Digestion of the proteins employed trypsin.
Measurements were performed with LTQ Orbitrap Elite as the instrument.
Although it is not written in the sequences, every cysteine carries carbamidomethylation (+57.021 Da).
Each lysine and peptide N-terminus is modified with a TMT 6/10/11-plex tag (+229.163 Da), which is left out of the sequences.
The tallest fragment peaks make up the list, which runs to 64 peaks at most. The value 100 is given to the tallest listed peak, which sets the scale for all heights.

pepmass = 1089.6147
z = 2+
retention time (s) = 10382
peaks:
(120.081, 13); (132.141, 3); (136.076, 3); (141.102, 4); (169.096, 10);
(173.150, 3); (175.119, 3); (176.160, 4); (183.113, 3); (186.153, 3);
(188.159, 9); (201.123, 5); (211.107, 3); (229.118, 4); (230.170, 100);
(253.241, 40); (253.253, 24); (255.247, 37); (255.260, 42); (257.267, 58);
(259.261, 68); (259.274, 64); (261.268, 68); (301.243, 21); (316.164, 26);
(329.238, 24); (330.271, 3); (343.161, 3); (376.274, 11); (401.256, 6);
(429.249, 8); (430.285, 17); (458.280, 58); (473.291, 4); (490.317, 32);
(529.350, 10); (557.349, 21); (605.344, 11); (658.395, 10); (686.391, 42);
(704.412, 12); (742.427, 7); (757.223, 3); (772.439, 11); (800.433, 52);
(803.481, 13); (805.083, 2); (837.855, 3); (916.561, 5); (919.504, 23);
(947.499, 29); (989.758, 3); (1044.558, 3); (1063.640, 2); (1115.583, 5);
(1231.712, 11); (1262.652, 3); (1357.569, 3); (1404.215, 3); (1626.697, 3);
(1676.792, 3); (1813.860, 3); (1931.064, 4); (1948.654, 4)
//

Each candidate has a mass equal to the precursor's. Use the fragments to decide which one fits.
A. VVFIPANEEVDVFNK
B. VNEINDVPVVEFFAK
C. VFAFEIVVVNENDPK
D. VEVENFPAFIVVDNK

D fits best. Matched b and y ions by option: 3 for A, 2 for B, 3 for C and 17 for D.

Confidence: 0.99
Labelled peaks: immonium F at 120.081; intact tag at 230.170; a1+ at 301.243; int FPA at 316.164; b1+ at 329.238; int VEN at 343.161; y1+ at 376.274; int PAFI at 429.249; a2+ at 430.285; b2+ at 458.280; y2-NH3+ at 473.291; y2+ at 490.317; a3+ at 529.350; b3+ at 557.349; y3+ at 605.344; a4+ at 658.395; b4+ at 686.391; y4+ at 704.412; a5+ at 772.439; b5+ at 800.433; y5+ at 803.481; y6+ at 916.561; a6+ at 919.504; b6+ at 947.499; b7+ at 1044.558; y7+ at 1063.640; b8+ at 1115.583; y9+ at 1231.712; b9+ at 1262.652